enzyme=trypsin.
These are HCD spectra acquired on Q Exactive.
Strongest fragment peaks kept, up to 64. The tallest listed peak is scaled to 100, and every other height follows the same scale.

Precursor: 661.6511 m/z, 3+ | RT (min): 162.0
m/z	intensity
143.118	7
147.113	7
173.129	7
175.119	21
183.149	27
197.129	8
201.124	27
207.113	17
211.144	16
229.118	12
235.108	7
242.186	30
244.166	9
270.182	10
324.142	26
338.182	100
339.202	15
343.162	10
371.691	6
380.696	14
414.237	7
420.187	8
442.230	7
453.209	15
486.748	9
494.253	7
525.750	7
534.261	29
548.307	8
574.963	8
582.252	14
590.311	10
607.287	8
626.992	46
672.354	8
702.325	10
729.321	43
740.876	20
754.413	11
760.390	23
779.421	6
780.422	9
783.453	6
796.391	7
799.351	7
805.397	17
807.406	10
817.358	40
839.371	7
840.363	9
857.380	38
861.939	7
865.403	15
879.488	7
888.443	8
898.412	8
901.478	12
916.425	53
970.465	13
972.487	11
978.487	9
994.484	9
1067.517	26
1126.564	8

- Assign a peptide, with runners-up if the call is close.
  SKEDELDVPLQFEN[+0.9840]YR [0.99]

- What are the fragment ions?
  - 338.18: y2
- 916.43: b8
- 729.32: y5
- 817.36: b7
- 857.38: y6
- 534.26: y8^2+
- 201.12: LD-CO internal
- 183.15: PL-CO internal
- 1067.52: y8
- 175.12: y1
- 211.14: PL internal
- 339.20: PLQ internal
- 453.21: y3
- 582.25: y4
- 970.47: y7
- 229.12: LD internal
- 702.33: b6
- 420.19: y6-H2O^2+
- 898.41: b8-H2O
- 1126.56: b10
- 197.13: VP internal
- 839.37: y6-H2O
- 799.35: b7-H2O
- 525.75: y8-NH3^2+

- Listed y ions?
  y1, y2, y3, y4, y5, y6, y7 and y8.

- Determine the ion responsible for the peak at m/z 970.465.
  The signal at m/z 970.465 corresponds to y7, namely the last 7 residues (LQFENYR), charge 1+.

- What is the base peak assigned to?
  m/z 338.182 is due to y2, that is, the last 2 residues (YR), charge 1+.

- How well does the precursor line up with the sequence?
  The error is +2.3 ppm relative to the theoretical m/z of 661.6496.